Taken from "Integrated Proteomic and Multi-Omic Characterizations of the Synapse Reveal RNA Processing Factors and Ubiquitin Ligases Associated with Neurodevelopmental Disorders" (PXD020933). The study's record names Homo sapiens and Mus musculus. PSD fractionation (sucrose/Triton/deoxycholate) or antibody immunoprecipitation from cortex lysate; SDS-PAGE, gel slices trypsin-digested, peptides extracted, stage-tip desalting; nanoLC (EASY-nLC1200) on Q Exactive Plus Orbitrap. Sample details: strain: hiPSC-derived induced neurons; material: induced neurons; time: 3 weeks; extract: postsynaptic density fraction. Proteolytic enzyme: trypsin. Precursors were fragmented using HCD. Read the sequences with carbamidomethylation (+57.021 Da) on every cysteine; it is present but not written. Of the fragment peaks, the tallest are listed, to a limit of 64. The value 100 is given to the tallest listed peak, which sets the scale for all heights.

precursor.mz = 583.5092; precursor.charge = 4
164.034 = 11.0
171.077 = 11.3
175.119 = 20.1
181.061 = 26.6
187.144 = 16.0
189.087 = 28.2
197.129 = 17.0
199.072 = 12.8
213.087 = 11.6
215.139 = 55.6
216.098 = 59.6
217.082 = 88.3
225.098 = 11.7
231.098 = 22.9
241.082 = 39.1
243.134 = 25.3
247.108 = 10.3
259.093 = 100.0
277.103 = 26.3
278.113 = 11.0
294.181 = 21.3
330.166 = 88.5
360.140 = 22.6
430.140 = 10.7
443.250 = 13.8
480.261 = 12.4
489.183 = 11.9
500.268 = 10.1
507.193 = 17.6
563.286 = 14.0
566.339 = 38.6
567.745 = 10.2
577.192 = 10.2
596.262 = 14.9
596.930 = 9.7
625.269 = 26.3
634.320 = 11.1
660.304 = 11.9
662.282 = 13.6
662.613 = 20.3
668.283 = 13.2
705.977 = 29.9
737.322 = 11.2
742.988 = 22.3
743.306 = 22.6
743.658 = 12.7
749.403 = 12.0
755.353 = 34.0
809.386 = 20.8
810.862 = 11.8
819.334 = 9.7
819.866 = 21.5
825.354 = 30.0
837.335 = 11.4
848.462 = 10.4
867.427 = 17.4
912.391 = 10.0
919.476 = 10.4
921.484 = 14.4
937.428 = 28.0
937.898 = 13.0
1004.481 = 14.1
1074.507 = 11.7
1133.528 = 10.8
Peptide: SQLESHSDQNMHQAEEWFK
Assignment confidence: 99%
Other candidates: none
Bond coverage: 9 of 18
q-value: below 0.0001
Protein match: Neurofilament medium polypeptide (NEFM, P07197)
Order not fixed by the main ion series: S1-Q2, S7-M11, H12-Q13, A14-E16, F18-K19
Marked peaks:
164.034 = 11.0 (?)
171.077 = 11.3 (?)
175.119 = 20.1 (?)
181.061 = 26.6 (?)
187.144 = 16.0 (?)
189.087 = 28.2 (?)
197.129 = 17.0 (?)
199.072 = 12.8 (b2-NH3)
213.087 = 11.6 (?)
215.139 = 55.6 (?)
216.098 = 59.6 (b2)
217.082 = 88.3 (?)
225.098 = 11.7 (?)
231.098 = 22.9 (?)
241.082 = 39.1 (?)
243.134 = 25.3 (?)
247.108 = 10.3 (?)
259.093 = 100.0 (?)
277.103 = 26.3 (?)
278.113 = 11.0 (?)
294.181 = 21.3 (y2)
330.166 = 88.5 (int. LES)
360.140 = 22.6 (?)
430.140 = 10.7 (?)
443.250 = 13.8 (?)
480.261 = 12.4 (y3)
489.183 = 11.9 (?)
500.268 = 10.1 (?)
507.193 = 17.6 (?)
563.286 = 14.0 (?)
566.339 = 38.6 (?)
567.745 = 10.2 (?)
577.192 = 10.2 (?)
596.262 = 14.9 (y14+++)
596.930 = 9.7 (?)
625.269 = 26.3 (y15+++)
634.320 = 11.1 (?)
660.304 = 11.9 (?)
662.282 = 13.6 (?)
662.613 = 20.3 (?)
668.283 = 13.2 (y16+++)
705.977 = 29.9 (y17+++)
737.322 = 11.2 (?)
742.988 = 22.3 (?)
743.306 = 22.6 (?)
743.658 = 12.7 (?)
749.403 = 12.0 (?)
755.353 = 34.0 (?)
809.386 = 20.8 (y6)
810.862 = 11.8 (?)
819.334 = 9.7 (?)
819.866 = 21.5 (?)
825.354 = 30.0 (y13++)
837.335 = 11.4 (?)
848.462 = 10.4 (?)
867.427 = 17.4 (?)
912.391 = 10.0 (?)
919.476 = 10.4 (?)
921.484 = 14.4 (?)
937.428 = 28.0 (?)
937.898 = 13.0 (?)
1004.481 = 14.1 (?)
1074.507 = 11.7 (y8)
1133.528 = 10.8 (?)